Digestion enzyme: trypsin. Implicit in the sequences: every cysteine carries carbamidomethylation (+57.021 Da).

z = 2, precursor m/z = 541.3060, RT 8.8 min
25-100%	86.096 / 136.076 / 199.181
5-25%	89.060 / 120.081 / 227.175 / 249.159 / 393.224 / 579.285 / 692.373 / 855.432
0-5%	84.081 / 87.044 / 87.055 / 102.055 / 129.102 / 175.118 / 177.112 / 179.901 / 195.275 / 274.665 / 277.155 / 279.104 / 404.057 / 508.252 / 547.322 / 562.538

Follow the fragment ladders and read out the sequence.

The precursor at m/z 541.3060, charge 2+, has a neutral mass of 1080.597 Da.

Stepping through the y ions from the C-terminus, beginning from water plus a proton (19.018):
y1 175.118: +156.100 = R
y3 393.224: +218.106 = tentatively A + F, order unknown
y4 508.252: +115.028 = D
y5 579.285: +71.033 = A
y6 692.373: +113.088 = L/I
y7 855.432: +163.059 = Y
Last y ion to whole peptide (MH+): 226.17 = maybe L/I + L/I

Reading, N- to C-terminus: <gap 226.17>YLAD<gap 218.106>R (unresolved stretches are given as masses). Leu and Ile weigh the same, so both are written L.

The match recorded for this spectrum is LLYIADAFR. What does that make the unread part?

- LL: calculated 226.168, observed 226.17
- AF: calculated 218.106, observed 218.106
Peptide mass: 1080.597 Da (calculated).

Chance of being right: 99%
Peak annotations: y1 175.118, y3 393.224, y4 508.252, y5 579.285, y6 692.373, y7 855.432, b2 227.175, a2 199.181, internal LY-28 249.159, internal LY 277.155, Imm-L/I 86.096, Imm-F 120.081, Imm-Y 136.076